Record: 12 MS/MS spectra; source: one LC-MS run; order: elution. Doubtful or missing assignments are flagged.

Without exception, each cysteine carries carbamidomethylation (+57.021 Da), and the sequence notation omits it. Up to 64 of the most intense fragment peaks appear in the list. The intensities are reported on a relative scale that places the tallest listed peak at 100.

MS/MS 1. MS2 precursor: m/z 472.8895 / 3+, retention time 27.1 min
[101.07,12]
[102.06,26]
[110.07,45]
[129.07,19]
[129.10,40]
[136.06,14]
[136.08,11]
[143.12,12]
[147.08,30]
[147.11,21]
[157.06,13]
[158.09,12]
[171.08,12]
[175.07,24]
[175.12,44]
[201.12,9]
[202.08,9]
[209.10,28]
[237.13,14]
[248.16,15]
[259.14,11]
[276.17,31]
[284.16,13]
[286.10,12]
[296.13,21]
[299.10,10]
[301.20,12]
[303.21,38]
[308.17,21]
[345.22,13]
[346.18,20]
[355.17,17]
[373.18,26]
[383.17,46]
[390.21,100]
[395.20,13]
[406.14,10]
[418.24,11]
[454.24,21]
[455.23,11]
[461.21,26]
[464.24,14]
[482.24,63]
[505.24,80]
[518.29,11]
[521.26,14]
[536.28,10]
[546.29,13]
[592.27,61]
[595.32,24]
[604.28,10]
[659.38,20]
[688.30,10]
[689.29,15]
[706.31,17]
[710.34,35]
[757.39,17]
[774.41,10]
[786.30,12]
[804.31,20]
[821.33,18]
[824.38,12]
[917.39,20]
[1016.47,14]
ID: SSAHVLDNSDNTR as its M+1 isotope, high
Cleavages seen: 10 of 12
Fragment assignments:
imm H: 110.07
a2+: 147.08
b2-H2O+: 157.06
y1-NH3+: 158.09
b2+: 175.07
y1+: 175.12
int(NS): 202.08
int(AH): 209.10
int(HV): 237.13
y2-NH3+: 259.14
y2+: 276.17
int(SAH): 296.13
int(AHV): 308.17
a4+: 355.17
y3-NH3+: 373.18
b4+: 383.17
y3+: 390.21
int(SAHV): 395.20
a5+: 454.24
b5+: 482.24
y4+: 505.24
y5+: 592.27
b6+: 595.32
y6-H2O+: 688.30
y6-NH3+: 689.29
y6+: 706.31
b7+: 710.34
y7-NH3+: 804.31
y7+: 821.33
y8-NH3+: 917.39
y9-NH3+: 1016.47

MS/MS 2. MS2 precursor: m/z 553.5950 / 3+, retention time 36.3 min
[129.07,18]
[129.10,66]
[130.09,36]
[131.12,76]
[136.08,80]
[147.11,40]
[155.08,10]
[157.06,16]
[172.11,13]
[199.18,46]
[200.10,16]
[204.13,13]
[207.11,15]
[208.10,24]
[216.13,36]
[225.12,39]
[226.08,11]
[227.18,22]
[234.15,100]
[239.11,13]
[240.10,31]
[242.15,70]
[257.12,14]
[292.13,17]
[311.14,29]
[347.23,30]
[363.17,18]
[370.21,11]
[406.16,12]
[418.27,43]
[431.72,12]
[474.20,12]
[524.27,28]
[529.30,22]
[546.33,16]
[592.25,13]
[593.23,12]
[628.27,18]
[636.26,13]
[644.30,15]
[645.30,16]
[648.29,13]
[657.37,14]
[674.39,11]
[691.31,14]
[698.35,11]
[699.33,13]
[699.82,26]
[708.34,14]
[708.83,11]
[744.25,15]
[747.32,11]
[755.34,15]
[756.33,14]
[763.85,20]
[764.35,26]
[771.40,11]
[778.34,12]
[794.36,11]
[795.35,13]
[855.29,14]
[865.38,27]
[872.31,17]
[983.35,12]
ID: none found

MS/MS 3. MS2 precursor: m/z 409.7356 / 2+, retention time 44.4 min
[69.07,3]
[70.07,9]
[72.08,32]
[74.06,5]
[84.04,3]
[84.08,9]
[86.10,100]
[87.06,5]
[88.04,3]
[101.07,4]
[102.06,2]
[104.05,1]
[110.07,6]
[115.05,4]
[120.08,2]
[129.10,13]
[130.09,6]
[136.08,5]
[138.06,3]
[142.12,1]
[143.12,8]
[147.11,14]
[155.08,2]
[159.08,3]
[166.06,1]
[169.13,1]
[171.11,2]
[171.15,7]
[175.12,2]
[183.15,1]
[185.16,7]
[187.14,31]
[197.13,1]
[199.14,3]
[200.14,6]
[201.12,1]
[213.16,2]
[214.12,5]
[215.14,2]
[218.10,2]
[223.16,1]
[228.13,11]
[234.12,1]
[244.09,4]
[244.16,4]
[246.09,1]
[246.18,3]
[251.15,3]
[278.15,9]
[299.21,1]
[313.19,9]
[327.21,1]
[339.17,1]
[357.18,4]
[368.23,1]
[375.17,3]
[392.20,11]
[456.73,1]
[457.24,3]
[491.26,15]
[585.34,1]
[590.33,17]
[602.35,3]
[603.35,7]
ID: GGIVVNMK as its M+1 isotope, high
Cleavages seen: 6 of 7
Fragment assignments:
imm V: 72.08
imm K-NH3: 84.08
imm L/I: 86.10
a2+: 87.06
imm M: 104.05
b2+: 115.05
y1-H2O+: 129.10
y1-NH3+: 130.09
int(GI-CO): 143.12
y1+: 147.11
int(GI): 171.11
int(VV-CO): 171.15
int(IV-CO): 185.16
int(VV): 199.14
a3+: 200.14
int(IV): 213.16
int(VN): 214.12
int(NM-CO): 218.10
b3+: 228.13
int(NM): 246.09
y2+: 278.15
a4+: 299.21
int(VVN): 313.19
b4+: 327.21
y3-NH3+: 375.17
y3+: 392.20
y4+: 491.26
y5+: 590.33

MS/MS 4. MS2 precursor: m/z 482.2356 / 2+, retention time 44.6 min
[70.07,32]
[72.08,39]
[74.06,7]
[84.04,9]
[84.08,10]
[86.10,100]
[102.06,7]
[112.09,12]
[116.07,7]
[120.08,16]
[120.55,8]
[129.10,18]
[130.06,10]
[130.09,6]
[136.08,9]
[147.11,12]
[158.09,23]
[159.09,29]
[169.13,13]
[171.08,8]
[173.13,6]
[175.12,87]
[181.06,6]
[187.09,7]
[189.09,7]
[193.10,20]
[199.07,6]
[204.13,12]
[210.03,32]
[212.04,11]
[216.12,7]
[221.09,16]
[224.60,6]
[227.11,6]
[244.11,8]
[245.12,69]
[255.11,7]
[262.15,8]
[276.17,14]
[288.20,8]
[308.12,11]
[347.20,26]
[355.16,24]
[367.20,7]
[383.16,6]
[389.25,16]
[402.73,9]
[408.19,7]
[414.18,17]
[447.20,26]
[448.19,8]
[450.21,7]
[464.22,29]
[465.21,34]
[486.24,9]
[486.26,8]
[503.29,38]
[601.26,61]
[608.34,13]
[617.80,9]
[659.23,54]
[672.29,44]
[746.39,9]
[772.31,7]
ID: ESGWNTIR as its M+1 isotope, fairly high
Cleavages seen: 5 of 7
Fragment assignments:
imm T: 74.06
imm E-H2O: 84.04
imm L/I: 86.10
a1+: 102.06
imm R-NH3: 112.09
y1-NH3+: 158.09
imm W: 159.09
y1+: 175.12
a2+: 189.09
b2-H2O+: 199.07
y2+: 288.20
y3+: 389.25
y4-NH3+: 486.26
y4+: 503.29
y6+: 746.39

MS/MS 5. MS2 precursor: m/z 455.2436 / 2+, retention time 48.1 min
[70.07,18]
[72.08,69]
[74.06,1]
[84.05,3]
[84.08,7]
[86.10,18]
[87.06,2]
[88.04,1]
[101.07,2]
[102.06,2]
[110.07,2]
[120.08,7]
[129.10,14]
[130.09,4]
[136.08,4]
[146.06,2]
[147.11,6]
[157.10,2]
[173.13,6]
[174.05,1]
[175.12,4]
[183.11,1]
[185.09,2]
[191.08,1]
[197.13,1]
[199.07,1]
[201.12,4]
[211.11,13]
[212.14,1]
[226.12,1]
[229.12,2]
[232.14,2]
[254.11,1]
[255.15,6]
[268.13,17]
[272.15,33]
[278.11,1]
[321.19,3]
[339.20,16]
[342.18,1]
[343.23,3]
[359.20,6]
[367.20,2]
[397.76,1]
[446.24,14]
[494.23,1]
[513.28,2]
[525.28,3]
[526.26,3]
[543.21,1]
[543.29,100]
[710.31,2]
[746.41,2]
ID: LN(-nh3)GVPSSPR, medium
Fragment assignments:
imm P: 70.07
imm V: 72.08
imm L/I: 86.10
int(GV-CO): 129.10
int(GV): 157.10
y1+: 175.12
a2+: 183.11
int(PS): 185.09
int(VP): 197.13
b2+: 211.11
int(N(-nh3)GV): 254.11
y2-NH3+: 255.15
b3+: 268.13
y5++: 272.15
a4+: 339.20
y3-NH3+: 342.18
y3+: 359.20
b4+: 367.20
y4+: 446.24
y5-H2O+: 525.28
y5-NH3+: 526.26
y5+: 543.29

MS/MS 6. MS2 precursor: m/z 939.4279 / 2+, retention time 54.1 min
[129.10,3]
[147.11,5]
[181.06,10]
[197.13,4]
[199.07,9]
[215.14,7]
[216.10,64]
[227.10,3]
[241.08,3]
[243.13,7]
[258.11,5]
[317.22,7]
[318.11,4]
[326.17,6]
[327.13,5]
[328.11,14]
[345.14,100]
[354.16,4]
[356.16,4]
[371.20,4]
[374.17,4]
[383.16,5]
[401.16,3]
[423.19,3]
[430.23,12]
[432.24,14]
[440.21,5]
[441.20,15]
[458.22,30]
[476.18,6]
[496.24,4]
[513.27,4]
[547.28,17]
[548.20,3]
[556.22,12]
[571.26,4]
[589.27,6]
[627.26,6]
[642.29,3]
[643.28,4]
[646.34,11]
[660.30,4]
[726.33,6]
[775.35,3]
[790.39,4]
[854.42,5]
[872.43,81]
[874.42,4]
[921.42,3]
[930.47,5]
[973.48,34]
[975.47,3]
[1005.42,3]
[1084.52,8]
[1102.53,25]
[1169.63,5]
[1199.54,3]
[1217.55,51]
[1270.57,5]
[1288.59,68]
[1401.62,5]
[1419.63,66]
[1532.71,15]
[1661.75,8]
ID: SQEIMADETPEVDDAVK as its M+1 isotope, high
Cleavages seen: 12 of 16
Fragment assignments:
y1-H2O+: 129.10
y1+: 147.11
b2-NH3+: 199.07
int(EI-CO): 215.14
b2+: 216.10
int(PE): 227.10
int(EI): 243.13
int(QE): 258.11
y3+: 317.22
int(MAD): 318.11
int(PEV): 326.17
b3-H2O+: 327.13
b3-NH3+: 328.11
b3+: 345.14
int(EIM-H2O): 356.16
int(EIM): 374.17
int(VDDA): 401.16
a4+: 430.23
y4+: 432.24
b4-H2O+: 440.21
b4-NH3+: 441.20
b4+: 458.22
int(PEVDD): 556.22
b5-H2O+: 571.26
b5+: 589.27
int(PEVDDA): 627.26
b6-H2O+: 642.29
b6-NH3+: 643.28
y6+: 646.34
b6+: 660.30
y8-H2O+: 854.42
y8+: 872.43
y9+: 973.48
b9+: 1005.42
y10-H2O+: 1084.52
y10+: 1102.53
y11-H2O+: 1199.54
y11+: 1217.55
y12-H2O+: 1270.57
y12+: 1288.59
y13-H2O+: 1401.62
y13+: 1419.63
y14+: 1532.71
y15+: 1661.75

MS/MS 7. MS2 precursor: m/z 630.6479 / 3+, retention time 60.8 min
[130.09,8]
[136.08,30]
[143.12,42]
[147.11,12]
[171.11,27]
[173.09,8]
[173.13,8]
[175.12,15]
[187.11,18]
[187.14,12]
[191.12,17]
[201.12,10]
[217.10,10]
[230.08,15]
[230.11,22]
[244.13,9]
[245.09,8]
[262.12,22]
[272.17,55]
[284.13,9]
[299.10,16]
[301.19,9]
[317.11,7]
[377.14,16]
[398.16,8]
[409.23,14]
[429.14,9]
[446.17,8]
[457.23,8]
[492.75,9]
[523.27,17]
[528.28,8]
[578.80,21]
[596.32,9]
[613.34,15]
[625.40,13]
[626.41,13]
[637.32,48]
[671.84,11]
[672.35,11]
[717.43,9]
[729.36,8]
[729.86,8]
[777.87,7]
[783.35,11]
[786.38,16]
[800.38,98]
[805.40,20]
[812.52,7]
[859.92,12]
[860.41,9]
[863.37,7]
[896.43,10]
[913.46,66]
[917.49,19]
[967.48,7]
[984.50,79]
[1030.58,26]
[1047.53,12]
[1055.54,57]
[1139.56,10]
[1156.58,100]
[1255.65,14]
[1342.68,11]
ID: VAFNDSVTAALYNNHPR as its M+1 isotope, high
Cleavages seen: 15 of 16
Fragment assignments:
imm Y: 136.08
a2+: 143.12
b2+: 171.11
int(TA): 173.09
int(VT-CO): 173.13
y1+: 175.12
int(SV): 187.11
int(VT): 201.12
int(ND): 230.08
int(TAA): 244.13
int(FN): 262.12
y2+: 272.17
int(NDS-H2O): 299.10
int(NDS): 317.11
int(FND): 377.14
y3+: 409.23
y7++: 457.23
y8++: 492.75
y4+: 523.27
y10++: 578.80
y5+: 637.32
y12++: 671.84
y12++ 13C: 672.35
y13++: 729.36
y13++ 13C: 729.86
y14-NH3++: 777.87
y6-NH3+: 783.35
y14++: 786.38
y6+: 800.38
y15++: 859.92
y7-NH3+: 896.43
y7+: 913.46
y8-NH3+: 967.48
y8+: 984.50
y9+: 1055.54
y10-NH3+: 1139.56
y10+: 1156.58
y11+: 1255.65
y12+: 1342.68

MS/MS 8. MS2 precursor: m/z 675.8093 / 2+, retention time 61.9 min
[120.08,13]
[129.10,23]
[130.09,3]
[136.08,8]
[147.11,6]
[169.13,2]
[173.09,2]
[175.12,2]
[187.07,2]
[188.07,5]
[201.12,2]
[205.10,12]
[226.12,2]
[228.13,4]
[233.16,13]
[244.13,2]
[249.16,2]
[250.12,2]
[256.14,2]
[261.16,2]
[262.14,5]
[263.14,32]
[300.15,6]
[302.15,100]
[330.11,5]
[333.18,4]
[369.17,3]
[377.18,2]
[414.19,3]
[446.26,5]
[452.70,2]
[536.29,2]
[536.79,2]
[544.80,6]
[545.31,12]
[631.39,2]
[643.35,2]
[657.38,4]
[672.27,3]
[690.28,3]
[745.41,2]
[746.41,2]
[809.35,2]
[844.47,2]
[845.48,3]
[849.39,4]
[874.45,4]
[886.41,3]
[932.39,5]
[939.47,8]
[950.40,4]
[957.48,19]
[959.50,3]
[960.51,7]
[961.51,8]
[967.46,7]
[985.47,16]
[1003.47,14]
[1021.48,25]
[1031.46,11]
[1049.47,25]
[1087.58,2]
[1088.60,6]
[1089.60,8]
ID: EAM(ox)EGRPYVPW, high
Cleavages seen: 5 of 10
Fragment assignments:
imm Y: 136.08
a2+: 173.09
y1+: 205.10
y2+: 302.15
b3-H2O+: 330.11
b6-H2O+: 672.27
b6+: 690.28
y7+: 874.45
b8-CH4SO+: 886.41
b8-H2O+: 932.39
b8+: 950.40
b9-CH4SO+: 985.47
a9+: 1021.48
b9-H2O+: 1031.46
b9+: 1049.47

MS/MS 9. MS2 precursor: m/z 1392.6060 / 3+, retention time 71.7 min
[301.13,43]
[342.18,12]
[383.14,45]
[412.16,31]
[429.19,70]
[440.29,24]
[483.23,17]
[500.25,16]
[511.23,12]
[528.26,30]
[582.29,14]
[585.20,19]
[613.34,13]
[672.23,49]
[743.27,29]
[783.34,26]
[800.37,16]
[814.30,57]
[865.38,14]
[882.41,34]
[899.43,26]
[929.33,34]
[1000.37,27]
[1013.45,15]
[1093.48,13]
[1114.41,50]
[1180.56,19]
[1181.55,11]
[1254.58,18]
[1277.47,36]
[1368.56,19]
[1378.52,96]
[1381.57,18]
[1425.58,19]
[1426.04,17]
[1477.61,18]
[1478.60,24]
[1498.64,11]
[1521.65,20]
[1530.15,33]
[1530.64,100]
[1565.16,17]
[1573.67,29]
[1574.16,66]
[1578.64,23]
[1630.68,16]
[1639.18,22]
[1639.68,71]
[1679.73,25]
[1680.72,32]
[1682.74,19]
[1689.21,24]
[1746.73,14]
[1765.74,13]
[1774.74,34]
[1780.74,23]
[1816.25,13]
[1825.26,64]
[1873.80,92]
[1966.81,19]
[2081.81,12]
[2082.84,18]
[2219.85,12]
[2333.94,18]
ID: WNQVTGNVMSPLNSSVENHDW(ox)TTTVTYNADAASSDGCK as its M+3 isotope, very low or WNQVTGNVM(ox)SPLNSSVENHDWTTTVTYN(deam)ADAASSDGCK as its M+2 isotope, very low or WNQVTGNVM(ox)SPLNSSVEN(deam)HDWTTTVTYNADAASSDGCK as its M+2 isotope, very low or WNQVTGNVM(ox)SPLN(deam)SSVENHDWTTTVTYNADAASSDGCK as its M+2 isotope, very low
Fragment assignments, assuming the first:
b2+: 301.13
b3-NH3+: 412.16
b3+: 429.19
b4-NH3+: 511.23
b4+: 528.26
b7-NH3+: 783.34
b7+: 800.37
b8-NH3+: 882.41
b8+: 899.43
b9-NH3+: 1013.45

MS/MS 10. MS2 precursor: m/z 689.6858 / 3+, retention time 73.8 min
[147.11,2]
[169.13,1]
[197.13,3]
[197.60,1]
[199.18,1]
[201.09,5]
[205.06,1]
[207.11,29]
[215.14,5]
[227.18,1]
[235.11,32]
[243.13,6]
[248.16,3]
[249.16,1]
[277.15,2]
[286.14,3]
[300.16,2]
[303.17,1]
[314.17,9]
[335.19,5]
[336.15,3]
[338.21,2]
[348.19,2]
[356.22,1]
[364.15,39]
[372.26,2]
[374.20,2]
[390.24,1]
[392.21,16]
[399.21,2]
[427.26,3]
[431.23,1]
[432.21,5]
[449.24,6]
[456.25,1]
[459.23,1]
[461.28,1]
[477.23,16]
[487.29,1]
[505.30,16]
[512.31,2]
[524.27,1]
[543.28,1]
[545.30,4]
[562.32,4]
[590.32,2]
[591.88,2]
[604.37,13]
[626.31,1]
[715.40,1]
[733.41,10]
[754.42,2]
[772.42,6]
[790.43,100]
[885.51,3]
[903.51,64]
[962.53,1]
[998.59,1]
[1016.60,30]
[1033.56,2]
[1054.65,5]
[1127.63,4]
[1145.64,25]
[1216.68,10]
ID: GM(ox)LDPAFANVAFNLTDPKK as its M+2 isotope, low
Fragment assignments:
y1+: 147.11
b2+: 205.06
y3+: 372.26
y4+: 487.29
y8+: 962.53
y9+: 1033.56

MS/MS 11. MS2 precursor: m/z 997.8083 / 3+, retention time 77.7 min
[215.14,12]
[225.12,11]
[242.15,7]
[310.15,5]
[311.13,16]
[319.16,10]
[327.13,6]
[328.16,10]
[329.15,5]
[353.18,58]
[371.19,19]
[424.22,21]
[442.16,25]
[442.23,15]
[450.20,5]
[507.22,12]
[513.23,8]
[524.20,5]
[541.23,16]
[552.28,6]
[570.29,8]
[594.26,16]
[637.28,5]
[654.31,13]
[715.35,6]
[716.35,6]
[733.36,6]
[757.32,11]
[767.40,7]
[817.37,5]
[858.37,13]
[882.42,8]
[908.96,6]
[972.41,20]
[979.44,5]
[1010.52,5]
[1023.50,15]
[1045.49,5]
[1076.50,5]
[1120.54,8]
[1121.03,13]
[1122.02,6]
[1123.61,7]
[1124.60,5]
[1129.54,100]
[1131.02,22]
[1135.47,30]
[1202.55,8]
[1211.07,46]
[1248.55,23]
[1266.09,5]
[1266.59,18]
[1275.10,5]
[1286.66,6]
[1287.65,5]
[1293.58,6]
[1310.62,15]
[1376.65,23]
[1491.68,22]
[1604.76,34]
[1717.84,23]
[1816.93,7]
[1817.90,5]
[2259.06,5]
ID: ELQAQYPDNDVILDKLYNTYSGMGDK as its M+1 isotope, high
Cleavages seen: 19 of 25
Fragment assignments:
a2+: 215.14
b2-H2O+: 225.12
int(LQ): 242.15
y3+: 319.16
int(PDN): 327.13
int(QAQ): 328.16
int(NDV): 329.15
b3-H2O+: 353.18
b3+: 371.19
b4-H2O+: 424.22
int(PDND): 442.16
b4+: 442.23
y4+: 450.20
y5+: 507.22
int(PDNDV): 541.23
b5-H2O+: 552.28
b5+: 570.29
y6+: 594.26
int(PDNDVI): 654.31
b6-H2O+: 715.35
b6-H2O+ 13C: 716.35
b6+: 733.36
y7+: 757.32
y8+: 858.37
y16++: 908.96
y9+: 972.41
y18++: 1023.50
y20-H2O++: 1120.54
y20-NH3++: 1121.03
y20++: 1129.54
y10+: 1135.47
y21-NH3++: 1202.55
y21++: 1211.07
y11+: 1248.55
y22-H2O++: 1266.09
y22-NH3++: 1266.59
y22++: 1275.10
y23++: 1310.62
y12+: 1376.65
y13+: 1491.68
y14+: 1604.76
y15+: 1717.84
y16+: 1816.93

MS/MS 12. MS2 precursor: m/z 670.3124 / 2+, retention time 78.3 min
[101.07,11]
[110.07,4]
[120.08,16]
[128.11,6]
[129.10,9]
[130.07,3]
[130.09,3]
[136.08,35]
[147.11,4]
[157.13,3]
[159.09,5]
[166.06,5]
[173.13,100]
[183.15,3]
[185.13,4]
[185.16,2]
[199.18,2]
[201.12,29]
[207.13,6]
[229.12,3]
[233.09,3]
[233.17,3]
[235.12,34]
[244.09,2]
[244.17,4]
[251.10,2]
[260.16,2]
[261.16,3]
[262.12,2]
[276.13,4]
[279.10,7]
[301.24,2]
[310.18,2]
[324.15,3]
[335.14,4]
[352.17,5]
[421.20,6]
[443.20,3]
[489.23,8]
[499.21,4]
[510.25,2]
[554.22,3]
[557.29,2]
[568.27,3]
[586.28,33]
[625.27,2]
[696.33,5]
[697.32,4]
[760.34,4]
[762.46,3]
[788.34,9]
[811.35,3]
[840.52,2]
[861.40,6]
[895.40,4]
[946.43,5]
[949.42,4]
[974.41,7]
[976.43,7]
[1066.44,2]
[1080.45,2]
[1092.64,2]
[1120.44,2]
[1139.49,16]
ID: TVYDFQPHWF, high
Cleavages seen: 5 of 9
Fragment assignments:
imm Q: 101.07
imm H: 110.07
imm F: 120.08
imm Y: 136.08
imm W: 159.09
a2+: 173.13
b2+: 201.12
int(PH-CO): 207.13
int(PH): 235.12
int(YD-CO): 251.10
int(FQ): 276.13
int(YD): 279.10
int(HW): 324.15
y2+: 352.17
int(PHW): 421.20
y3+: 489.23
int(FQPH): 510.25
int(YDFQ): 554.22
y4-H2O+: 568.27
y4+: 586.28
y7+: 976.43
y8+: 1139.49

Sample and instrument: Species sampled: Segatella baroniae B14. Experimental condition: strain: B14; material: cells; medium: M2-B. The protein sample was treated with trypsin for digestion. Data were collected with HCD fragmentation on Q Exactive HF.